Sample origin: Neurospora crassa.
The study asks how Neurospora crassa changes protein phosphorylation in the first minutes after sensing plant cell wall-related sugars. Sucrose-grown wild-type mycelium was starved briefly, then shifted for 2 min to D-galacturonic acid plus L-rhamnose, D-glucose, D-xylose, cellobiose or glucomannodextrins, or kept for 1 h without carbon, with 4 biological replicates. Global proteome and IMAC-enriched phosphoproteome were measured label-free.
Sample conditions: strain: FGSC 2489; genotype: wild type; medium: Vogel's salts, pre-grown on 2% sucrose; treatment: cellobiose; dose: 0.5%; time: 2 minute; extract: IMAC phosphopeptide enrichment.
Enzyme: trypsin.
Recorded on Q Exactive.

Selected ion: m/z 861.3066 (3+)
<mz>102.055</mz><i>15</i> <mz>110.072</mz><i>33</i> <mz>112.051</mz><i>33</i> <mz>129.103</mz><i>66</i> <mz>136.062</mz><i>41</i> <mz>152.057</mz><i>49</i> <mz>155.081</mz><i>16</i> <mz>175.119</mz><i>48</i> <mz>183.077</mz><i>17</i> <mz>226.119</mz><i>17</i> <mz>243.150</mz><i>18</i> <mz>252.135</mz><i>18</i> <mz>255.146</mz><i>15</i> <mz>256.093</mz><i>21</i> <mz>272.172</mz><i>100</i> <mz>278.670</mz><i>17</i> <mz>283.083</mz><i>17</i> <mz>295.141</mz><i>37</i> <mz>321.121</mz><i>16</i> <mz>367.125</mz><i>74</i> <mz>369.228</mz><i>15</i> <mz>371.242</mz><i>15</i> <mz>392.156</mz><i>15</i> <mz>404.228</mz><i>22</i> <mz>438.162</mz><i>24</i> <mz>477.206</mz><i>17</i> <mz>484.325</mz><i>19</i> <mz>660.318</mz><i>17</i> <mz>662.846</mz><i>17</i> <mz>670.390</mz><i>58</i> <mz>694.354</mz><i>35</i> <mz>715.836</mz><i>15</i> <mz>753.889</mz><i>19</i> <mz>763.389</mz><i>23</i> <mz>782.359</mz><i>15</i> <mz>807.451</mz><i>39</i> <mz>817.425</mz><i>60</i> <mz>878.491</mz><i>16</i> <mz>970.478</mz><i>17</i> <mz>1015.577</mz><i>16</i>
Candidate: EAS(+79.97)DAAT(+79.97)DDET(+79.97)DDQAHGELVPR
Conf.: likely
Annotated peaks: 102.055 -> a1; 110.072 -> Imm-H; 175.119 -> y1; 183.077 -> b2-18; 255.146 -> y2-17; 272.172 -> y2; 371.242 -> y3; 404.228 -> y7^2; 484.325 -> y4; 660.318 -> y12-98^2; 670.390 -> y6; 782.359 -> y14-98^2; 807.451 -> y7; 878.491 -> y8